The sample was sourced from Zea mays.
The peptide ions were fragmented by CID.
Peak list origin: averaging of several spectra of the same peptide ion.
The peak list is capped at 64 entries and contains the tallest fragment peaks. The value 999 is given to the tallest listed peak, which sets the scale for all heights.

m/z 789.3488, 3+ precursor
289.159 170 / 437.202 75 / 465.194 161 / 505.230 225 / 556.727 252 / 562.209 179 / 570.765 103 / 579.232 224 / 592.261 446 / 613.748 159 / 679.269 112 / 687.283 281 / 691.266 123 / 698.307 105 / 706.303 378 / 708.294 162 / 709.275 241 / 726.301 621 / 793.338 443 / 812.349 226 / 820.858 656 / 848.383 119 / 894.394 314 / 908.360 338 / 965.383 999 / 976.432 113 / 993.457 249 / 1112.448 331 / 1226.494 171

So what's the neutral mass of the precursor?
2365.025 Da. Working: subtract the proton mass 1.00728 from the m/z, then multiply by 3.

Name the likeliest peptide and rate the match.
{"STEFNFPAVFNFGDSNSDTGGR": "almost certain, 99%"}

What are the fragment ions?
289.159 (y3); 437.202 (a4); 465.194 (b4); 505.230 (y5); 556.727 (y11(2+)); 562.209 (b5-17); 579.232 (b5); 592.261 (y6); 613.748 (y12(2+)); 687.283 (y13(2+)); 698.307 (a6); 706.303 (y7); 708.294 (b6-18); 709.275 (b6-17); 726.301 (b6); 793.338 (y8); 812.349 (y16-17(2+)); 820.858 (y16(2+)); 894.394 (b8); 908.360 (y9); 965.383 (y10); 976.432 (b9-17); 993.457 (b9); 1112.448 (y11); 1226.494 (y12)

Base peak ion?
The ion at m/z 965.383 is y10, corresponding to the last 10 residues (GDSNSDTGGR), charge 1+.